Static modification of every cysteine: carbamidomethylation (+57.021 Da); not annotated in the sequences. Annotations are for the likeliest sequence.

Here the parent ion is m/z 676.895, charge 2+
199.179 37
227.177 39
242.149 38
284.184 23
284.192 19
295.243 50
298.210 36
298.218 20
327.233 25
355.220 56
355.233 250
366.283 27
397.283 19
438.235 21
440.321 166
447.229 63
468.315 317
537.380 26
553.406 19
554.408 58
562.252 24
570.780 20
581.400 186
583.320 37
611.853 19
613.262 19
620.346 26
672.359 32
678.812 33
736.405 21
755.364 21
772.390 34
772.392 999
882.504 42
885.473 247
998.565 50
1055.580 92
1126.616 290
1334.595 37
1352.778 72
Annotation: 772.392 = y7, 468.315 = b5, 1126.616 = y11, 355.233 = b4, 885.473 = y8, 581.400 = b6, 440.321 = a5, 1055.580 = y10, 1352.778 = prec, 447.229 = y4, 998.565 = y9, 227.177 = b2, 242.149 = int. LAG, 199.179 = a2, 298.210 = b3, 620.346 = y12(2+), 562.252 = y5, 755.364 = y7-17, 553.406 = a6
Possible identities:
* ILAGIIPIDSGQR: very strong
Mods: none; Chemical formula: C60H105N17O18; Calculated mass: 1351.7823 Da; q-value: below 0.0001; Order not shown by the fragments: P7-I8, S10-R13

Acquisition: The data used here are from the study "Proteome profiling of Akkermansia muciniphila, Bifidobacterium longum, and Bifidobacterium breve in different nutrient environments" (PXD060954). Origin (species): Akkermansia muciniphila ATCC BAA-835. Experimental condition: strain: ATCC BAA-835; treatment: monoculture; medium: BHI base medium; material: cell pellet; time: 24 h. Protease used: trypsin. These spectra were measured on timsTOF Pro.